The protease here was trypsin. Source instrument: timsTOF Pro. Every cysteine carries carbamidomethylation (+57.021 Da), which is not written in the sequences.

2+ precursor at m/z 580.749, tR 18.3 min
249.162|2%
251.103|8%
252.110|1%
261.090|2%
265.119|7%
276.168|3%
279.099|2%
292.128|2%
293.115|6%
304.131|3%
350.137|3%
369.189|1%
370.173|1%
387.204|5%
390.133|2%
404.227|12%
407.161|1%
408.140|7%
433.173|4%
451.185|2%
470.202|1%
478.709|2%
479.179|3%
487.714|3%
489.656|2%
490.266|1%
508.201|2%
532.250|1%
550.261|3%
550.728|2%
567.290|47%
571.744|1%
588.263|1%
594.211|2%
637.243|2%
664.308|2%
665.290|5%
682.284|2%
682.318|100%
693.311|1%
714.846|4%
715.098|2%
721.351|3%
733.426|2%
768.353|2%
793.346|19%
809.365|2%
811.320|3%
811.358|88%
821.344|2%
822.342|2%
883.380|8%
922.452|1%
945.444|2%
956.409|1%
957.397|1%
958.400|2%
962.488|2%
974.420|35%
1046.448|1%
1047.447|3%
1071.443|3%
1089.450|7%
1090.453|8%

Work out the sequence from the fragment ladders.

Precursor m/z 580.749 at 2+ works out to 1159.483 Da neutral mass.

Beginning at water plus a proton (19.018), read the y ions from the C-terminus:
y2 276.168: +257.150 = possibly E + K, or R + T
y3 404.227: +128.059 = Q
y4 567.290: +163.063 = Y
y5 682.318: +115.028 = D
y6 811.358: +129.040 = E
y7 974.420: +163.062 = Y
y8 1089.450: +115.030 = D
Gap from the last y ion to MH+: 71.04 = A

b series read N-terminus first; origin at a proton (1.007):
b 350.137: +349.130 = possibly W + Y
b 479.179: +129.042 = E
b 594.211: +115.032 = D

These steps get as far as ADYEDYQ[257.150 Da], leaving the gaps open.

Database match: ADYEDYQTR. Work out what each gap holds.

257.150: TR, 257.149 by calculation
Total: 1159.478 Da calculated, 1159.483 Da from the precursor.

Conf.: 0.99
Peak identities: y5 at 682.32, y6 at 811.36, y4 at 567.29, y7 at 974.42, y6-H2O at 793.35, y3 at 404.23, y8 isotope at 1090.45, internal DY-CO at 251.10, internal DYE at 408.14, y8 at 1089.45, internal YE-CO at 265.12, internal YE at 293.12, y3-NH3 at 387.20, y5-NH3 at 665.29, y4-NH3 at 550.26, b3 at 350.14, b4 at 479.18, y8-H2O at 1071.44, y2 at 276.17, y7++ at 487.71, a4 at 451.19, y5-H2O at 664.31, y7-H2O++ at 478.71, b5 at 594.21, internal DY at 279.10, internal YQ at 292.13, y7-NH3 isotope at 958.40, internal DYE-H2O at 390.13, y7-H2O at 956.41, prec-H2O++ at 571.74, y7-NH3 at 957.40